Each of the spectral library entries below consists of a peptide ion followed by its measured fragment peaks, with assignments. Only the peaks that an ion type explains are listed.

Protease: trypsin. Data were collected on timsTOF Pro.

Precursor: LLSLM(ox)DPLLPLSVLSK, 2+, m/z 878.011
{296.189, 32} [b3-18]
{446.292, 30} [y4]
{463.182, 46} [int(SLM(ox)D)]
{533.324, 39} [y5]
{556.310, 35} [b5-18]
{689.347, 100} [b6]
{743.474, 46} [y7]
{764.933, 50} [y14(2+)]
{765.441, 58} [y14(2+) M+1]
{856.538, 44} [y8]
{899.482, 42} [b8]
{1066.685, 97} [y10]
{1067.679, 98} [y10 M+1]
{1181.719, 53} [y11]
{1328.752, 36} [y12]
How sure: 99%